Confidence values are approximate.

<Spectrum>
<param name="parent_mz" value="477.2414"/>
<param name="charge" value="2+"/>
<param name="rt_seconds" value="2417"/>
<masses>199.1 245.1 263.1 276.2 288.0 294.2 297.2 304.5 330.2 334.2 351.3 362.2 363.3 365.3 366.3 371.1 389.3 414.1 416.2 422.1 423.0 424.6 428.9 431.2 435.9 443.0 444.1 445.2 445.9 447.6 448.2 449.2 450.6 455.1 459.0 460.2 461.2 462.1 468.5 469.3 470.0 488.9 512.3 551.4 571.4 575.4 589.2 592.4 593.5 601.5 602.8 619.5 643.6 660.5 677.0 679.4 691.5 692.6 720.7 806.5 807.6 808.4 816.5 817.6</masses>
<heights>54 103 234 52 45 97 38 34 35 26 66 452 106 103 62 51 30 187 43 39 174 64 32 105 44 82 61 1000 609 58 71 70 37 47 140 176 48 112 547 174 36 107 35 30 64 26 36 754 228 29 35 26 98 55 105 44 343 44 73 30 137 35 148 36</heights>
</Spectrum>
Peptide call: M[Oxidation]DVLNAFK
Probability: 99%
Not ruled out: none
Bonds covered: 6 of 7
Precursor neutral mass: 952.468 Da
Annotation: y2 (294.2) | y3 (365.3) | y5 (592.4) | y6 (691.5) | y7 (806.5) | b2 (263.1) | b3 (362.2) | b7 (807.6) | y2-H2O (276.2) | y5-NH3 (575.4) | b2-H2O (245.1) | a3 (334.2) | precursor-H2O^2 (468.5) | b3+i (363.3) | y5+i (593.5) | y6+i (692.6) | b7+i (808.4)

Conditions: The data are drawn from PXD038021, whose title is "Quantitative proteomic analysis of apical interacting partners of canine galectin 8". The sample comes from Canis lupus familiaris. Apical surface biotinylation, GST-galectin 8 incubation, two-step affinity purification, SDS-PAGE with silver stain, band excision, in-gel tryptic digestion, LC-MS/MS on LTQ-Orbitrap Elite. Sample details: treatment: GST-galectin 8 pull-down; extract: apical biotinylation and two-step affinity purification. The proteins were cleaved with trypsin. The measurements used LTQ Orbitrap Elite as the mass spectrometer and CID for fragmentation. The fragment scans are low resolution (about ±0.5 m/z).